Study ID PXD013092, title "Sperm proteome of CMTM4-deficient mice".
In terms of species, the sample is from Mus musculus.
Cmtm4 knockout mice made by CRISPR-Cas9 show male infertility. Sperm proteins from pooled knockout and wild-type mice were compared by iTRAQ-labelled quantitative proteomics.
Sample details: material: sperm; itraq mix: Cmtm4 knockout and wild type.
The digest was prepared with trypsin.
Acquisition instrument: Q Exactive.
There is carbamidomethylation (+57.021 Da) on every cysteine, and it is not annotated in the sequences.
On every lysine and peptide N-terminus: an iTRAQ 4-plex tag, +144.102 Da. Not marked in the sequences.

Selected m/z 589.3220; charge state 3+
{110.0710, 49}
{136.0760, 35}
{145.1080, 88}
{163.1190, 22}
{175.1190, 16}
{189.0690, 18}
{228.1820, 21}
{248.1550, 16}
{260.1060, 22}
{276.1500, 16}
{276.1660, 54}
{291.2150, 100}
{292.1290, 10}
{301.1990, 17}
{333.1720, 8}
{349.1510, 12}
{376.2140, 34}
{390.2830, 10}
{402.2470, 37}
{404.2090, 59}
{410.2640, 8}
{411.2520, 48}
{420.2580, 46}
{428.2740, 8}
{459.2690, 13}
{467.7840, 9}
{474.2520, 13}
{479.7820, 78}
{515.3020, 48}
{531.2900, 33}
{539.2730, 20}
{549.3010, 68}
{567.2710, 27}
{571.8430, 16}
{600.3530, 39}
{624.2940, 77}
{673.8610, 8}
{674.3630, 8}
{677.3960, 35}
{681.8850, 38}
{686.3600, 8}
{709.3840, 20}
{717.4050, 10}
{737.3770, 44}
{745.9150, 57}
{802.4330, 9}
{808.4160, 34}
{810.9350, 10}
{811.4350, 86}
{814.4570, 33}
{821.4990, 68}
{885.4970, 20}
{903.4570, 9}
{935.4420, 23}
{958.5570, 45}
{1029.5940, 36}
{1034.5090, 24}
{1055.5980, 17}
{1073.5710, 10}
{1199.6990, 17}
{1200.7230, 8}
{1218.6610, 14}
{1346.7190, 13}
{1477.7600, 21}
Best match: MGAYGLAHKEEK
Assignment confidence: 0.90
Mods: only the fixed ones | Molecular formula: C70[13C]9H128N19[15N]3O21S | Monoisotopic mass: 1764.9558 Da | Precursor mass error: -6.6 ppm | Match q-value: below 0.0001 | Protein's organism: Mus musculus
Annotation: 291.2150 y1, 145.1080 intact tag, 479.7820 y5++, 624.2940 b5, 821.4990 y4, 549.3010 y3, 404.2090 b3, 745.9150 y11++, 110.0710 H immonium, 515.3020 y6++, 411.2520 y4++, 420.2580 y2, 958.5570 y5, 737.3770 b6, 600.3530 y8++, 681.8850 y9++, 402.2470 y2-H2O, 1029.5940 y6, 136.0760 Y immonium, 376.2140 a3, 808.4160 b7, 531.2900 y3-H2O, 567.2710 b4, 709.3840 a6, 1199.6990 y8, 276.1500 b1, 571.8430 y7++, 248.1550 a1, 1346.7190 b10, 349.1510 int(GAYG), 717.4050 y10++, 292.1290 int(GAY), 410.2640 int(HK), 333.1720 b2, 673.8610 b10++, 674.3630 b10++ 13C